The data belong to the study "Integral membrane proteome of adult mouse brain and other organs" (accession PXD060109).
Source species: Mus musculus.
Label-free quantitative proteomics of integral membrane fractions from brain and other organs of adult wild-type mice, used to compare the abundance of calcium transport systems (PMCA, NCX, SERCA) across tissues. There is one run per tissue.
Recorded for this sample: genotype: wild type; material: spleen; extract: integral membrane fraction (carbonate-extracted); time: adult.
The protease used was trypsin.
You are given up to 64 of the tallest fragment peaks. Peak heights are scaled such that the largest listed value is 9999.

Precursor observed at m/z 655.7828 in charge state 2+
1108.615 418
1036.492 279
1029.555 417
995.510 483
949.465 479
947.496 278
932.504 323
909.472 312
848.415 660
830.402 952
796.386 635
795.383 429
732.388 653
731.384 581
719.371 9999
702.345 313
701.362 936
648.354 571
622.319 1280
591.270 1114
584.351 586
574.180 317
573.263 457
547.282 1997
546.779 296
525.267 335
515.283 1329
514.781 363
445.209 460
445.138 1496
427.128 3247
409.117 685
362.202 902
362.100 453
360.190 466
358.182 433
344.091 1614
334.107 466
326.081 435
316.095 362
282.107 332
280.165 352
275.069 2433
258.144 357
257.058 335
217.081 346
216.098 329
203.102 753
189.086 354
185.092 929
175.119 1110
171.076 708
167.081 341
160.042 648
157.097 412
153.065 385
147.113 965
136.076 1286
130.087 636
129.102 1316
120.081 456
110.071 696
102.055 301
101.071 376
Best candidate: [Formyl]-MDSTEPPYSQK
Probability: 0.90
Lower-ranked matches: none close
Calculated monoisotopic mass: 1309.5496 Da | Precursor mass error: +1.1 ppm | Explained intensity: 59% | Protein match: Elongation factor 1-alpha 1 (Eef1a1, P10126) | Protein's organism: Mus musculus | Observed mass: 1309.551 Da
Annotated peaks:
1108.615 418 (n/a)
1036.492 279 (y(9))
1029.555 417 (n/a)
995.510 483 (n/a)
949.465 479 (y(8))
947.496 278 (n/a)
932.504 323 (n/a)
909.472 312 (n/a)
848.415 660 (y(7))
830.402 952 (y(7)-H2O)
796.386 635 (n/a)
795.383 429 (n/a)
732.388 653 (n/a)
731.384 581 (n/a)
719.371 9999 (y(6))
702.345 313 (y(6)-NH3)
701.362 936 (y(6)-H2O)
648.354 571 (n/a)
622.319 1280 (y(5))
591.270 1114 (n/a)
584.351 586 (n/a)
574.180 317 (b(5)-H2O)
573.263 457 (int PPYSQ)
547.282 1997 (n/a)
546.779 296 (n/a)
525.267 335 (y(4))
515.283 1329 (n/a)
514.781 363 (n/a)
445.209 460 (int PPYS)
445.138 1496 (b(4)-H2O)
427.128 3247 (n/a)
409.117 685 (n/a)
362.202 902 (y(3))
362.100 453 (b(3))
360.190 466 (y(6) 2+)
358.182 433 (n/a)
344.091 1614 (b(3)-H2O)
334.107 466 (a(3))
326.081 435 (n/a)
316.095 362 (n/a)
282.107 332 (n/a)
280.165 352 (n/a)
275.069 2433 (b(2))
258.144 357 (y(2)-NH3)
257.058 335 (b(2)-H2O)
217.081 346 (n/a)
216.098 329 (int SQ)
203.102 753 (n/a)
189.086 354 (int ST)
185.092 929 (n/a)
175.119 1110 (n/a)
171.076 708 (int ST-H2O)
167.081 341 (n/a)
160.042 648 (b(1))
157.097 412 (n/a)
153.065 385 (n/a)
147.113 965 (y(1))
136.076 1286 (imm. Y)
130.087 636 (y(1)-NH3)
129.102 1316 (y(1)-H2O)
120.081 456 (n/a)
110.071 696 (n/a)
102.055 301 (imm. E)
101.071 376 (imm. Q)